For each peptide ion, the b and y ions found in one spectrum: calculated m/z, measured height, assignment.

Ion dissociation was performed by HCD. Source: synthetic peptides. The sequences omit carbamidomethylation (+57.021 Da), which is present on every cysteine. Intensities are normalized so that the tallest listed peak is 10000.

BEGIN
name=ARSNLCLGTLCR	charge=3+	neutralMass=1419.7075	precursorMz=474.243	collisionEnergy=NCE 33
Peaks
(158.092 300) = b3++
(175.119 1801) = y1+
(224.620 200) = y3++
(271.656 1100) = b5++
(275.144 100) = y4++
(335.150 1400) = y2+
(351.671 300) = b6++
(429.220 5000) = b4+
(448.234 2100) = y3+
(542.305 6099) = b5+
(549.281 2000) = y4+
(606.303 10000) = y5+
(675.342 300) = y11++
(702.335 3999) = b6+
(719.387 4099) = y6+
(815.419 400) = b7+
(872.441 300) = b8+
(879.418 600) = y7+
END

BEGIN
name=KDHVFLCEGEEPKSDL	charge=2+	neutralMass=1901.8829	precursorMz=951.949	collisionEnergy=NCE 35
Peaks
(244.129 1100) = b2+
(381.188 2500) = b3+
(462.256 2600) = y4+
(480.257 4299) = b4+
(543.755 300) = b9++
(559.309 10000) = y5+
(608.277 500) = b10++
(627.325 2200) = b5+
(688.351 600) = y6+
(740.409 2300) = b6+
(828.888 500) = b14++
(830.388 600) = y14++
(874.415 900) = y8+
(886.401 900) = b15++
(900.440 1000) = b7+
(1003.458 400) = y9+
(1029.482 1000) = b8+
(1086.504 400) = b9+
(1163.489 1000) = y10+
(1215.546 1500) = b10+
(1276.573 600) = y11+
(1344.589 2200) = b11+
(1423.641 900) = y12+
END

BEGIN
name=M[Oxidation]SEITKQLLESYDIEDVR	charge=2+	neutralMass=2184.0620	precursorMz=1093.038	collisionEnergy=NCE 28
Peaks
(175.119 1899) = y1+
(235.075 2100) = b2+
(274.187 10000) = y2+
(364.117 2200) = b3+
(389.214 1200) = y3+
(477.201 1700) = b4+
(518.257 1300) = y4+
(578.249 1200) = b5+
(631.341 4099) = y5+
(706.344 1300) = b6+
(746.368 1300) = y6+
(804.417 500) = y13++
(834.403 2000) = b7+
(854.941 1400) = y14++
(909.431 1400) = y7+
(911.483 500) = y15++
(947.487 1700) = b8+
(976.005 400) = y16++
(996.463 4099) = y8+
(1060.571 2000) = b9+
(1125.506 3701) = y9+
(1189.613 1200) = b10+
(1238.590 4299) = y10+
(1351.674 2900) = y11+
(1479.733 2400) = y12+
(1607.828 500) = y13+
END

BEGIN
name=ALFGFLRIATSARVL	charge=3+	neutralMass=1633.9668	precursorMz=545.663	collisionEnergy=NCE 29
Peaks
(185.128 1600) = b2+
(332.197 100) = b3+
(493.809 200) = y9++
(545.341 1000) = y5+
(545.824 100) = b10++
(550.351 600) = y10++
(623.885 1000) = y11++
(646.388 500) = y6+
(652.396 4700) = y12++
(717.425 400) = y7+
(725.930 10000) = y13++
(782.472 200) = y14++
(805.472 100) = b7+
END

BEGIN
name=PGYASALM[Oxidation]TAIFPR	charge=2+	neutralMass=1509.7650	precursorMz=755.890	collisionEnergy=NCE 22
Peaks
(155.081 1500) = b2+
(175.119 200) = y1+
(272.172 6899) = y2+
(318.145 4199) = b3+
(389.182 5400) = b4+
(419.240 10000) = y3+
(476.214 2300) = b5+
(532.324 2500) = y4+
(547.251 2900) = b6+
(561.802 200) = y10++
(603.361 1899) = y5+
(660.335 3301) = b7+
(678.853 1899) = y12++
(704.409 3201) = y6+
(707.363 600) = y13++
(807.371 1801) = b8+
(851.444 5200) = y7+
(908.418 1100) = b9+
(964.528 5801) = y8+
(979.455 1600) = b10+
(1035.566 4099) = y9+
(1092.539 6299) = b11+
(1122.598 7202) = y10+
(1193.635 3201) = y11+
(1239.608 4500) = b12+
(1356.698 600) = y12+
(1413.719 900) = y13+
END